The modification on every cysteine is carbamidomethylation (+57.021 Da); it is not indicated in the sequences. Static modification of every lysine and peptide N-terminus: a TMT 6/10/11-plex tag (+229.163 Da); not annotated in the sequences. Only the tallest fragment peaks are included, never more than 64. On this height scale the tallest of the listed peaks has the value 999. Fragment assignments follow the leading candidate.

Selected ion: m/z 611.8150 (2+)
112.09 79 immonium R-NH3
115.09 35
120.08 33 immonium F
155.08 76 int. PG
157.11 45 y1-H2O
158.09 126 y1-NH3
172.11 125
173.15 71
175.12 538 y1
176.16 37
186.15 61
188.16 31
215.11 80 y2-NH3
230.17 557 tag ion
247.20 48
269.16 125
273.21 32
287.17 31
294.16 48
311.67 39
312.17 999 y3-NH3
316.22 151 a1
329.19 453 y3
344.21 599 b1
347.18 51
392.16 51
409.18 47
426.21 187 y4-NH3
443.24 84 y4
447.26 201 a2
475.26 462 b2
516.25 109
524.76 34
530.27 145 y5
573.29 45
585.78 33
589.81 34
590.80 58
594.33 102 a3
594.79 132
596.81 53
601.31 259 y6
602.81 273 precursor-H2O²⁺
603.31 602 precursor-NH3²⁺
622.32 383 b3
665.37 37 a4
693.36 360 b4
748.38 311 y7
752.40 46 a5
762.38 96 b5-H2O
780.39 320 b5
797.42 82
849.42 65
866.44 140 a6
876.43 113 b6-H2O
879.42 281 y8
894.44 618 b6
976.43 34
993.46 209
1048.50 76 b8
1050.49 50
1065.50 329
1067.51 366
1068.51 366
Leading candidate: NMFASNPGR [99%]
Mods: only the fixed ones
Formula: C49[13C]4H84N15[15N]O15S
Calculated mass: 1221.6127 Da
Precursor mass error: +2.2 ppm
Explained intensity: 76%
Cleavages seen: 7 of 8
Protein's organism: Chlamydomonas reinhardtii

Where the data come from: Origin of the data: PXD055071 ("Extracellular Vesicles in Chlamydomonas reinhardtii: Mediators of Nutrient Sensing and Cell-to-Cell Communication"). The sample originates from Chlamydomonas reinhardtii. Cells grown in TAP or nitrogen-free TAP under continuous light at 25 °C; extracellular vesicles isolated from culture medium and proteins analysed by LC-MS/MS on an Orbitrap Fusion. Conditions of this sample: material: extracellular vesicles from culture medium. The peptides result from digestion with trypsin. Fragmentation: HCD; instrument: Orbitrap Fusion.